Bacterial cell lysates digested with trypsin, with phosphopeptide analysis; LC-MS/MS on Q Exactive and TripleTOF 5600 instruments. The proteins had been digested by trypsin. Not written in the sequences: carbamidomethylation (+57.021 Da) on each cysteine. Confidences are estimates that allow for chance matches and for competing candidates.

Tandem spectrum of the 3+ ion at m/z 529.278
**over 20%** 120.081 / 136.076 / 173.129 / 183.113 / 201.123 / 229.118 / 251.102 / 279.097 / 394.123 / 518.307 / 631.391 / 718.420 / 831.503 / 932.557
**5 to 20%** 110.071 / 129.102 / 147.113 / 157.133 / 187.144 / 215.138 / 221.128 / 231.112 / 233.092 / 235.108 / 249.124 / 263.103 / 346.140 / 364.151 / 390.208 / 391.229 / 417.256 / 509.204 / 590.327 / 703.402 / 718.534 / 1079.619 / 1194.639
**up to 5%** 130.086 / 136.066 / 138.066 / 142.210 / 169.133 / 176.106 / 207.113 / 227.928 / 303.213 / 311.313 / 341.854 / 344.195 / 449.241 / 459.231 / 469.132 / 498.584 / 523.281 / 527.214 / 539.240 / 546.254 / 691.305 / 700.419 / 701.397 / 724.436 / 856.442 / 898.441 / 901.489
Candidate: LDYDFTLSLTNRK
Reliability: high
Modified residues: none
Molecular formula: C71H112N18O23
Explained intensity: 81%
Cleavages seen: 11 of 12
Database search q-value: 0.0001
Stretches of unproven order: L1-D2
Ion assignments: immonium F 120.081 | y1-H2O 129.102 | y1-NH3 130.086 | immonium Y 136.076 | y1 147.113 | int TL-CO 187.144 | a2 201.123 | int TL 215.138 | int FT-CO 221.128 | b2 229.118 | int FT-H2O 231.112 | int DF-CO 235.108 | int FT 249.124 | int DY-CO 251.102 | int DF 263.103 | int DY 279.097 | y2 303.213 | int DFT-H2O 346.140 | int DFT 364.151 | int DYD 394.123 | y3 417.256 | int FTLS 449.241 | y4 518.307 | int YDFT 527.214 | y5 631.391 | y6-NH3 701.397 | y6 718.420 | y7 831.503 | y8 932.557 | y9 1079.619 | y10 1194.639